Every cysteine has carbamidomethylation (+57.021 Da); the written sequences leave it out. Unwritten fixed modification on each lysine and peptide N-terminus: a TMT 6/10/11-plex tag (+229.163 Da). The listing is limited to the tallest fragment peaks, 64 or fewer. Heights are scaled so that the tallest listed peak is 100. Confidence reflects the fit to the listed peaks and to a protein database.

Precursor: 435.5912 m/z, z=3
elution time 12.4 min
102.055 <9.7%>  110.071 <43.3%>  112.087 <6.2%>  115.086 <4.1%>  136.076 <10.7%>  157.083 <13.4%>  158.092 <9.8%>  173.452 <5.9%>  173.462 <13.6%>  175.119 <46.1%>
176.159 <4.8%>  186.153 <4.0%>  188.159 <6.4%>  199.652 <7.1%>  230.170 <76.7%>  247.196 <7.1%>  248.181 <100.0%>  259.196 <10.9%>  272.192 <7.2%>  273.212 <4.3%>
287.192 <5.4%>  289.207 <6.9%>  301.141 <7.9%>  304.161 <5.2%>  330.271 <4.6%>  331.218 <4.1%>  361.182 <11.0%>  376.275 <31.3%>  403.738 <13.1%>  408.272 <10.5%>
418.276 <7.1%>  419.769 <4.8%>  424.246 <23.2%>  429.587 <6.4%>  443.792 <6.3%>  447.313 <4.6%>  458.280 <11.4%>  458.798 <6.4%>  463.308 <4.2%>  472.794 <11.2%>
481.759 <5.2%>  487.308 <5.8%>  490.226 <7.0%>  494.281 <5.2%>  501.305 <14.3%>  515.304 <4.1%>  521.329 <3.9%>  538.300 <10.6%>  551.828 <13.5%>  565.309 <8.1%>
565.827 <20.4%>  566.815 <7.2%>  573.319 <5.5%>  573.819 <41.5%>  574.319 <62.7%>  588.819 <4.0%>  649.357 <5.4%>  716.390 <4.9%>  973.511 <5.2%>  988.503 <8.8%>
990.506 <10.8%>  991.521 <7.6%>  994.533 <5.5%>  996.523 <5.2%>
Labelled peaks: imm E at 102.055, imm R-NH3 at 112.087, y1-NH3 at 158.092, y1 at 175.119, tag ion at 230.170, y2 at 304.161, y3 at 361.182, b3²⁺ at 408.272, y5²⁺ at 424.246, prec-H2O³⁺ at 429.587, b2 at 458.280, b4²⁺ at 472.794, y6²⁺ at 481.759, y4 at 490.226, b5²⁺ at 501.305, b6²⁺ at 565.827
Suggested sequence: IDKEGER
Chance of being right: 0.99
Chemical formula: C50[13C]8H99N13[15N]2O18
Calculated mass: 1303.7502 Da
Share of listed intensity explained: 32%
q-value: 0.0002
Source protein: Activated CDC42 kinase 1 (TNK2, Q07912)
Position in protein: 343-349
Precursor neutral mass: 1303.752 Da

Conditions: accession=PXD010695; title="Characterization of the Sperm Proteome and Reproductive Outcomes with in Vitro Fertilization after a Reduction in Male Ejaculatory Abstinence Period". Taxonomy: Homo sapiens. Recorded for this sample: material: sperm from semen; clinical group: normal. The protease used was trypsin. Spectra from Orbitrap Fusion, fragmentation method HCD.